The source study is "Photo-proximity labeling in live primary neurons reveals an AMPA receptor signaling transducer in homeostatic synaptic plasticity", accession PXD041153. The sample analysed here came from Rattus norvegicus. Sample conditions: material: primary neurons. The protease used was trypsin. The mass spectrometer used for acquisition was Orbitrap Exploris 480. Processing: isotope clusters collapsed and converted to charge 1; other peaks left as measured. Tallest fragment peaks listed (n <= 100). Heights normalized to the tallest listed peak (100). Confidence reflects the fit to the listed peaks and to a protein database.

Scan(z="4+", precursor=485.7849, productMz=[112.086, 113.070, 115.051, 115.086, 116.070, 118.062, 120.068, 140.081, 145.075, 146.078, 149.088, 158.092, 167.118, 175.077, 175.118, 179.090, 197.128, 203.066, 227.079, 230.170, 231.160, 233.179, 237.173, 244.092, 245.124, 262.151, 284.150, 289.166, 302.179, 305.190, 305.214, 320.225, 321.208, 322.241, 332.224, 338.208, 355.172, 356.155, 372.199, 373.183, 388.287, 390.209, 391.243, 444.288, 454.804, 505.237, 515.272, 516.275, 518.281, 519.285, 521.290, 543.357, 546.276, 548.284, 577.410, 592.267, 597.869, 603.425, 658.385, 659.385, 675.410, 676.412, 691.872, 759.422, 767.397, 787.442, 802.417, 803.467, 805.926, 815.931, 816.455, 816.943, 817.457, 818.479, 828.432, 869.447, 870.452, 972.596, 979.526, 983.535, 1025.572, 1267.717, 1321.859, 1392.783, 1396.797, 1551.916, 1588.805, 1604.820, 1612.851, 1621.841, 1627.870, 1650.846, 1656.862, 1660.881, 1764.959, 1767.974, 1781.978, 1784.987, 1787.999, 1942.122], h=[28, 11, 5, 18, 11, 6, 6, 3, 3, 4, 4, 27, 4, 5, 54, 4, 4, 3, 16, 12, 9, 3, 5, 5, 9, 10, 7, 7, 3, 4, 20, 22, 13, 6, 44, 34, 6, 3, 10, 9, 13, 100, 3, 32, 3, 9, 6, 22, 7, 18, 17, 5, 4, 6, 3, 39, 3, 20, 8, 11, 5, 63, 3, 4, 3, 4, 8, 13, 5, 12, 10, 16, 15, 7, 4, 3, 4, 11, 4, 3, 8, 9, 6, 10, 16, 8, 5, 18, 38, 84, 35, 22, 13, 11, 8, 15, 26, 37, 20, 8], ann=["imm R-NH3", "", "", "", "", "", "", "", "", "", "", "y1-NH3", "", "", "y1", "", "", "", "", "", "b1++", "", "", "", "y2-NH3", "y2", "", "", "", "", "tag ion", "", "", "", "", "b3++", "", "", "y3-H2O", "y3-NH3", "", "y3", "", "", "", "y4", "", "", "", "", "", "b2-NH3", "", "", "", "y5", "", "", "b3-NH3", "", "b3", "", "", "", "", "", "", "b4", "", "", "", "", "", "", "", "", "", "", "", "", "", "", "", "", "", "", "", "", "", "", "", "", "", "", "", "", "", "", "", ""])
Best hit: [+304.2071]-RVDQLK[+304.2071]SDQSR
Estimated confidence: firm, 99%
Mods: a TMTpro tag on the N-terminus and a TMTpro tag on K6
Formula: C69[13C]14H144N22[15N]4O26
Explained intensity: 28%
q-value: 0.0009
From protein: Keratin, type II cytoskeletal 1 (KRT1, P04264)
Residues: 241-251
Organism: Homo sapiens
Observed mass: 1939.110 Da